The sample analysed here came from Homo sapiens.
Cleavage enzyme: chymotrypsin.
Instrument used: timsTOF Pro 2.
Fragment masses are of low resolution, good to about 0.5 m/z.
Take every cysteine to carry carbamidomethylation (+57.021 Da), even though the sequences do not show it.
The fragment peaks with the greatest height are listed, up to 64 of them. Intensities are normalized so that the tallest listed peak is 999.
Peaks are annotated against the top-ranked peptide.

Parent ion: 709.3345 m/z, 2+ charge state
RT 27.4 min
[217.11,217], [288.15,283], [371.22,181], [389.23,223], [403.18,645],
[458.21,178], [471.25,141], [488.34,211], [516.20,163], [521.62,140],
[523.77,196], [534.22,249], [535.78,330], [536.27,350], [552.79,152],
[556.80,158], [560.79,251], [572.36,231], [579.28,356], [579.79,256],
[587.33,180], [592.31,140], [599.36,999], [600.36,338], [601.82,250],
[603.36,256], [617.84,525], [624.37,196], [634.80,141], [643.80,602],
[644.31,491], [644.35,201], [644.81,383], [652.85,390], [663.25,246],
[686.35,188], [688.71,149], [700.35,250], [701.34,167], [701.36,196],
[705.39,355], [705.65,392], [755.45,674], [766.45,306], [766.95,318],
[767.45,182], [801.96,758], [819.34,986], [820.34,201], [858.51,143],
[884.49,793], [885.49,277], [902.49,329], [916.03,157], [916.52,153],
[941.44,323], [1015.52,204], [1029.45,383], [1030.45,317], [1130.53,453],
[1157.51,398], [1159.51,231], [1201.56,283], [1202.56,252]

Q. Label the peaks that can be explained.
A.
| m/z | ion |
|---|---|
| 389.23 | y3 +QEL |
| 599.36 | y5 +PL |
| 755.45 | y6 +R |
| 884.49 | y7 +E |
| 1015.52 | y8 +M |
| 1130.53 | y9 +D |
| 1201.56 | y10 +A |
| 217.11 | b2 +SE |
| 288.15 | b3 +A |
| 403.18 | b4 +D |
| 534.22 | b5 +M |
| 663.25 | b6 +E |
| 819.34 | b7 +R |
| 916.52 | b8 +P |
| 1029.45 | b9 +L |
| 1157.51 | b10 +Q |
| 579.28 | b10^2 |
| 643.80 | b11^2 +E |
| 371.22 | y3-H2O |
| 516.20 | b5-H2O |
| 700.35 | precursor-H2O^2 |
| 600.36 | y5 iso1 |
| 820.34 | b7 iso1 |
| 885.49 | y7 iso1 |
| 1030.45 | b9 iso1 |
| 1202.56 | y10 iso1 |

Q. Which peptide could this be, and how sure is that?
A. SEADMERPLQEL (confidence 0.99)

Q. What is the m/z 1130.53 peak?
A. m/z 1130.53 corresponds to y9, i.e. the last 9 residues (DMERPLQEL), charge 1+.

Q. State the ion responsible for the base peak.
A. The m/z 599.36 peak is y5, meaning the last 5 residues (PLQEL), charge 1+.